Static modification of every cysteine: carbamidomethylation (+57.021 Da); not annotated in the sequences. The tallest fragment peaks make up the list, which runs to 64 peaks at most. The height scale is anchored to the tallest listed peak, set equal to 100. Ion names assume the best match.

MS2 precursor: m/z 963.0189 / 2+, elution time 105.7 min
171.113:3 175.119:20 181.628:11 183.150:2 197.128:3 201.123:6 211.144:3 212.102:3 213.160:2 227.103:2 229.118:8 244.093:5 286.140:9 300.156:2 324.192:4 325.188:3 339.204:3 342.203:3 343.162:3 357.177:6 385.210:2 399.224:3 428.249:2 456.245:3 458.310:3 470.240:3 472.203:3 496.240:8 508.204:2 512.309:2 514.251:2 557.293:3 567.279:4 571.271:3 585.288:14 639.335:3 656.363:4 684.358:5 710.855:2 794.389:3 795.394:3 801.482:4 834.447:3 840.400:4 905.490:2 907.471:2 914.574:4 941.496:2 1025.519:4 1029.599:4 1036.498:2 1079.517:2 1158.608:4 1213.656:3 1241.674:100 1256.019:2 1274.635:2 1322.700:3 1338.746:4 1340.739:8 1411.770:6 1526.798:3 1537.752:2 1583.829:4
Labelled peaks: 175.12 = y1+ +R | 458.31 = y4+ +AVL | 801.48 = y7+ +LTE | 914.57 = y8+ +I | 1029.60 = y9+ +D | 1241.67 = y11+ +PD | 1340.74 = y12+ +V | 1411.77 = y13+ +A | 1526.80 = y14+ +D | 1583.83 = y15+ +G | 229.12 = b2+ +EV | 342.20 = b3+ +L | 399.22 = b4+ +G | 514.25 = b5+ +D | 585.29 = b6+ +A | 684.36 = b7+ +V | 324.19 = b3-H2O+ | 496.24 = b5-H2O+ | 567.28 = b6-H2O+ | 201.12 = a2+ | 557.29 = a6+ | 656.36 = a7+ | 171.11 = internal-LG | 197.13 = internal-VP | 213.16 = internal-VL | 244.09 = internal-GDA | 286.14 = internal-LGD | 300.16 = internal-EAV | 343.16 = internal-GDAV | 357.18 = internal-LGDA | 385.21 = internal-VLGD
Ranked matches:
- EVLGDAVPDDILTEAVLR (prob. 0.99)
Monoisotopic mass: 1924.0153 Da; Precursor mass error: +4.1 ppm; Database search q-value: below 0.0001; Protein: HBS1-like protein (Hbs1l, A0A8C2N341); Position in protein: 86-103; Order taken from the database: E1-V2, P8-D9, L12-E14, A15-L17

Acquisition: Sample organism: Cricetulus griseus. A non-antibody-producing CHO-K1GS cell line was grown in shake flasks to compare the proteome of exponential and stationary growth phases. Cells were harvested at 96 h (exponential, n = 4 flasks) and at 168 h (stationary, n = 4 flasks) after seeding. Conditions of this sample: strain: CHO-K1GS (non-antibody producing); material: cell pellet; medium: CD FortiCHO with 4 mM L-glutamine; treatment: cycloheximide before harvest; dose: 100 µg/ml for 5 min; time: 96 h (exponential phase). Peptides were produced with trypsin as the protease. MS2 spectra: HCD, acquired on Orbitrap Eclipse.